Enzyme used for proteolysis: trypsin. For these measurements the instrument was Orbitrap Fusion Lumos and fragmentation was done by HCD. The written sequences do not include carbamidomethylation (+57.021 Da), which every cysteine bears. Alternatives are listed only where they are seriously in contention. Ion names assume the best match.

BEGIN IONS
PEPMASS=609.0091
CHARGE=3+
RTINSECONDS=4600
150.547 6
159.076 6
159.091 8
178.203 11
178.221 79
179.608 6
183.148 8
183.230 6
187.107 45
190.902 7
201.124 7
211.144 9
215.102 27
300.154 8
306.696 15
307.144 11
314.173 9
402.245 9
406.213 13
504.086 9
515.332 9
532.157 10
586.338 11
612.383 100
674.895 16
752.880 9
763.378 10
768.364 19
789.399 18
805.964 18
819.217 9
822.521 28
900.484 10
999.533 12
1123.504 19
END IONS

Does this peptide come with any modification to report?
Yes. Modification entry: a diglycine remnant of ubiquitin on K5.

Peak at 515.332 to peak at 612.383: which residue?
Difference 97.051, in line with proline (P) (residue mass 97.053).

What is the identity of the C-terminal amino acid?
Arginine, R.

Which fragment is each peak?
183.148: int(PI-CO), 187.107: a2, 211.144: int(PI), 215.102: b2, 306.696: y5^2, 314.173: b3, 402.245: y3, 515.332: y4, 612.383: y5, 674.895: y10^2, 805.964: y12^2, 822.521: y7

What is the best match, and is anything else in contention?
DVVYK(+114.04)HFPIPLINR (almost certain)

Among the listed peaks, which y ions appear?
y3, y4, y5, y7, y10 and y12.

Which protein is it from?
E3 ubiquitin-protein ligase RNF213 (RNF213, Q63HN8), residues 3155 to 3168.